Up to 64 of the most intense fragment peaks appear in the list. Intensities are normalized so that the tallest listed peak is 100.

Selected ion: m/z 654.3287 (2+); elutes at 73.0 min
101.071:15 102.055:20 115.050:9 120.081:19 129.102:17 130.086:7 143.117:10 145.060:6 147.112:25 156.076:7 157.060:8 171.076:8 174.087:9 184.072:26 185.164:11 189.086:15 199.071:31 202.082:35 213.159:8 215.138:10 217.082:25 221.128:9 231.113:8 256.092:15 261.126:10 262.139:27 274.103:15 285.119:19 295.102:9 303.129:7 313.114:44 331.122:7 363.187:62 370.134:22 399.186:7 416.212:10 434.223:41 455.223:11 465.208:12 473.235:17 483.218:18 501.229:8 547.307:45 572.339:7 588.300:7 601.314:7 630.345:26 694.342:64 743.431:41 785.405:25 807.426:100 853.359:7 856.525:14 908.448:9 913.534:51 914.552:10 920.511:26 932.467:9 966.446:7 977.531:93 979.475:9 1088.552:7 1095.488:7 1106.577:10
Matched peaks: 147.112 = y1 +K; 262.139 = y2 +D; 363.187 = y3 +T; 434.223 = y4 +A; 547.307 = y5 +L; 694.342 = y6 +M[Oxidation]; 807.426 = y7 +L; 920.511 = y8 +L; 977.531 = y9 +G; 1106.577 = y10 +E; 115.050 = b2 +GG; 202.082 = b3 +S; 331.122 = b4 +E; 501.229 = b6 +GL; 129.102 = y1-H2O; 130.086 = y1-NH3; 416.212 = y4-H2O; 630.345 = y6-CH4SO; 743.431 = y7-CH4SO; 913.534 = y9-CH4SO; 588.300 = y11-H2O(2+); 184.072 = b3-H2O; 313.114 = b4-H2O; 370.134 = b5-H2O; 483.218 = b6-H2O; 174.087 = a3; 303.129 = a4; 473.235 = a6; 145.060 = internal GS; 189.086 = internal SE-CO; 199.071 = internal SE-H2O; 217.082 = internal SE; 256.092 = internal GSE-H2O; 261.126 = internal LM[Oxidation]; 274.103 = internal GSE; 102.055 = imm. E
Sequence: GGSEGLLM[Oxidation]LATDK
Reliability: confident
Modifications: oxidation on M8 | Backbone bonds with an ion: 11 of 12 | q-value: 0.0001 | Source protein: L-ascorbate peroxidase (AXG93_4773s1240, A0A176WKK7) | Position in protein: 268-280 | Precursor neutral mass: 1306.643 Da | Order not fixed by the main ion series: none

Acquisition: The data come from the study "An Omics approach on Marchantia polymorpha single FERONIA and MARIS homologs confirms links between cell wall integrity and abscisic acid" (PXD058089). The sample under study is from Marchantia polymorpha. Recorded for this sample: run type: fraction series; material: thallus with rhizoids; pooled conditions: Tak-1, Tak-2, Mpfer-1, Mpmri-1; extract: strong cation exchange fractionation; fraction: SCX fraction 5. Protease: trypsin. Mass spectrometer Q Exactive Plus, fragmentation HCD.